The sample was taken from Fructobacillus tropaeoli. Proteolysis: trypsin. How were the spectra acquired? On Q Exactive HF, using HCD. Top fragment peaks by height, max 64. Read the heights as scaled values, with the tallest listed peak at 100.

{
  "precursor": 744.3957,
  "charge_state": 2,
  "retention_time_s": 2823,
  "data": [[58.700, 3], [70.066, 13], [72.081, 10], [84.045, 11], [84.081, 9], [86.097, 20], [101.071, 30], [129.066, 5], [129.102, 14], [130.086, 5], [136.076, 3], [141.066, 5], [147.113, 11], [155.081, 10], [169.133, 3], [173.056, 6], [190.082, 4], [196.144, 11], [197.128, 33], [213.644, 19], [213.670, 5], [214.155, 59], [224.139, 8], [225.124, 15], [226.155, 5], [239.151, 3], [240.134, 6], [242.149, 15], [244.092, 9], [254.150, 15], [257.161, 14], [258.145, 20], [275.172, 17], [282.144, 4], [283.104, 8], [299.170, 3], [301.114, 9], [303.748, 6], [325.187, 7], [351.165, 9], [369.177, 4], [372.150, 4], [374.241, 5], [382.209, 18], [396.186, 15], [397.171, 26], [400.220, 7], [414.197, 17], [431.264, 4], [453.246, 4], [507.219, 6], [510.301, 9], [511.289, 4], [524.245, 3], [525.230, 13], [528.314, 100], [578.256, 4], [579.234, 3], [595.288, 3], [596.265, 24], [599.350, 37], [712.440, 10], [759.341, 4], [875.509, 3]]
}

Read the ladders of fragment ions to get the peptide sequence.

The precursor, m/z 744.3957 with charge state 2+, has neutral mass 1486.777 Da.

Take water plus a proton (19.018) as the start and read the y series from the C-terminus:
y1 147.113: +128.095 = K
y2 275.172: +128.059 = Q
y3 374.241: +99.069 = V
y4 431.264: +57.023 = G
y5 528.314: +97.050 = P
y6 599.350: +71.036 = A
y7 712.440: +113.090 = L/I
y8 875.509: +163.069 = Y
Whole peptide (MH+) minus the last y ion: 612.28 = a gap, not read here

b ladder from the N-terminus, baseline proton = 1.007:
b2 242.149: +241.142 = possibly L/I + Q
b3 299.170: +57.021 = G
b4 414.197: +115.027 = D

From b 414.197, y 875.509 and the neutral mass: 199.09 = possibly A + Q

Result: (241.142 Da)GD(199.09 Da)YLAPGVQK, incomplete where a mass is shown. L is written for L/I.

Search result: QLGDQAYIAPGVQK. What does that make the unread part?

241.142: QL, 241.143 by calculation
199.09: QA, 199.096 by calculation
Whole peptide: calculated 1486.778 Da, measured 1486.777.

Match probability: 99%
Peak labels:
70.066 imm(P)
72.081 imm(V)
84.045 imm(Q-NH3)
84.081 imm(K-NH3)
86.097 imm(L/I)
101.071 a1
129.102 y1-H2O
130.086 y1-NH3
136.076 imm(Y)
147.113 y1
155.081 int. PG
173.056 int. GD
214.155 a2
224.139 b2-H2O
225.124 b2-NH3
242.149 b2
244.092 int. DQ
254.150 int. PGV
257.161 y2-H2O
258.145 y2-NH3
275.172 y2
282.144 b3-NH3
299.170 b3
301.114 int. GDQ
325.187 int. APGV
372.150 int. GDQA
374.241 y3
382.209 int. PGVQ
396.186 b4-H2O
397.171 b4-NH3
414.197 b4
431.264 y4
511.289 y5-NH3
524.245 b5-H2O
525.230 b5-NH3
528.314 y5
595.288 b6-H2O
596.265 b6-NH3
599.350 y6
712.440 y7
759.341 b7-NH3
875.509 y8